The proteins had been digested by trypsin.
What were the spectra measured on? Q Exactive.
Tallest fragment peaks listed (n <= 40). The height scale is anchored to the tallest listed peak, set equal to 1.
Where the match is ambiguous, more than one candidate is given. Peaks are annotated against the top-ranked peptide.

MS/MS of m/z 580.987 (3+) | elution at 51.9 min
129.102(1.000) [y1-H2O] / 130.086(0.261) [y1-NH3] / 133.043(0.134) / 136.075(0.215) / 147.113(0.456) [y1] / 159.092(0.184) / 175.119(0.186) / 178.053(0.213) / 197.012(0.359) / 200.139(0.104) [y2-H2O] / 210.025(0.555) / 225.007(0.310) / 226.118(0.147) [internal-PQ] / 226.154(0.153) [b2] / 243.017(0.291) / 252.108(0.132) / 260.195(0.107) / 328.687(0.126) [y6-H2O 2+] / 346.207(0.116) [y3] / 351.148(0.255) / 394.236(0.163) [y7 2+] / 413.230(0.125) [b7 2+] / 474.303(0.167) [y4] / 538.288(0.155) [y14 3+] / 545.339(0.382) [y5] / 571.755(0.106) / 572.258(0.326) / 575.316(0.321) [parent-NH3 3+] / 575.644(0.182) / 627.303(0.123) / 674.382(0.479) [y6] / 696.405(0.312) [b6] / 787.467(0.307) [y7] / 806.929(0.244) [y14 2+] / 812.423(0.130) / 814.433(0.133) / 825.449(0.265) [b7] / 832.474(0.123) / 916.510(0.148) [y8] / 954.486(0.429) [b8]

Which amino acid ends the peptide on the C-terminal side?
Lysine, i.e. K.

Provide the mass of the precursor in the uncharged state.
In daltons, 1739.939, from (m/z − 1.00728) × 3.

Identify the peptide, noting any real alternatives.
KPQLTQEELEAKQAK (near certain)